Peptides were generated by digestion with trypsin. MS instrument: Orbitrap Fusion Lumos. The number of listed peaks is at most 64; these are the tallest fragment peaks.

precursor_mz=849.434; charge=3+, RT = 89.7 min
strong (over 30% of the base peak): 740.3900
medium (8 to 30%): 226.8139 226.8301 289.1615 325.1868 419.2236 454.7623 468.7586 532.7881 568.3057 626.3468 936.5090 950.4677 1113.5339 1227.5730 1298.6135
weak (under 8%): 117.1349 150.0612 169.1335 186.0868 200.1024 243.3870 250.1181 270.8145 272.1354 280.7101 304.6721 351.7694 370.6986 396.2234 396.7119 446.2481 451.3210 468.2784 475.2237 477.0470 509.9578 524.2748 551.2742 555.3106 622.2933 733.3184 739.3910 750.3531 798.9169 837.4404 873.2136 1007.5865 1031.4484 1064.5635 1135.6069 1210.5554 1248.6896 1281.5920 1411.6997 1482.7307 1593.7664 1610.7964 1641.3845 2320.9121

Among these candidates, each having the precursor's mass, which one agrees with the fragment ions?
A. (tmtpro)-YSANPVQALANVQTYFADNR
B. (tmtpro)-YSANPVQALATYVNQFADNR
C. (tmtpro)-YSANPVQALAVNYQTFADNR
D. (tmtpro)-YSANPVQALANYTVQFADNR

The answer is D.

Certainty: 99%
Identified fragments:
289.16	y2
475.22	y4
622.29	y5
750.35	y6
950.47	y8
1113.53	y9
1227.57	y10
1298.61	y11
1411.70	y12
1482.73	y13
1610.80	y14
468.28	b1
555.31	b2
626.35	b3
740.39	b4
837.44	b5
936.51	b6
1064.56	b7
1135.61	b8
1248.69	b9
272.14	y2-NH3
733.32	y6-NH3
1210.56	y10-NH3
1281.59	y11-NH3
1593.77	y14-NH3
186.09	internal AN
200.10	internal QA
325.19	internal PVQ
396.22	internal PVQA